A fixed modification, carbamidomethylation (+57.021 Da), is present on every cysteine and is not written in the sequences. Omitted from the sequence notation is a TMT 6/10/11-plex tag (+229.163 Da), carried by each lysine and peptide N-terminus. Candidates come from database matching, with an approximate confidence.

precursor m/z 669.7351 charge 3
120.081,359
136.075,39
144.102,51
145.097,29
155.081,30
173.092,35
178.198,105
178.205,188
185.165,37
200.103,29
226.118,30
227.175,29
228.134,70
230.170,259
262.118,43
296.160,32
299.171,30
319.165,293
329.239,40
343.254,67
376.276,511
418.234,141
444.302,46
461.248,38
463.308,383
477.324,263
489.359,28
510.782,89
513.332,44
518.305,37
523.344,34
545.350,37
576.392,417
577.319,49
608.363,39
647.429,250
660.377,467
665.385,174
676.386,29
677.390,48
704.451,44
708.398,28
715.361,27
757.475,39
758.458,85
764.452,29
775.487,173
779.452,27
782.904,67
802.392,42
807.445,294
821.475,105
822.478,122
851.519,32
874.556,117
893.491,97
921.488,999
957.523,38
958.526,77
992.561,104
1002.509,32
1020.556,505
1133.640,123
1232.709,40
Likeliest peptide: LTTDFNVIVQALSK [99%]
Modifications: only the fixed ones
Formula: C86[13C]8H157N19[15N]2O26
Theoretical neutral mass: 2006.1818 Da
Matched intensity: 68%
Bonds covered: 13 of 13
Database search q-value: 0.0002
Protein: Lupus La protein homolog (Ssb, P32067)
Location: 61-74
Taxon: Mus musculus
Neutral mass: 2006.183 Da
Residues whose order the peaks leave open: none
Identified fragments: 376.276: y1, 463.308: y2, 576.392: y3, 647.429: y4, 775.487: y5, 874.556: y6, 343.254: b1, 444.302: b2, 545.350: b3, 660.377: b4, 807.445: b5, 921.488: b6, 1020.556: b7, 1133.640: b8, 1232.709: b9, 757.475: y5-H2O, 758.458: y5-NH3, 779.452: a5, 893.491: a6, 992.561: a7, 200.103: internal QA, 228.134: internal VQ, 262.118: internal FN, 299.171: internal VQA, 120.081: imm F, 230.170: cleaved tag

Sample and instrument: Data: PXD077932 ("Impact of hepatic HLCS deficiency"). Derived from Mus musculus. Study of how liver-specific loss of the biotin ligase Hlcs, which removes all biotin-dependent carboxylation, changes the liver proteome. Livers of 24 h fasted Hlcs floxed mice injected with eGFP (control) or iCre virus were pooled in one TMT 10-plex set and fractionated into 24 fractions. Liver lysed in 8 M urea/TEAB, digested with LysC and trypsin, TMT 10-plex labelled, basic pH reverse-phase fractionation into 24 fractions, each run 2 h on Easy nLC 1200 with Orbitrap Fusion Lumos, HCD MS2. The proteins were cleaved with trypsin. The measurements used Orbitrap Fusion Lumos as the mass spectrometer and HCD for fragmentation.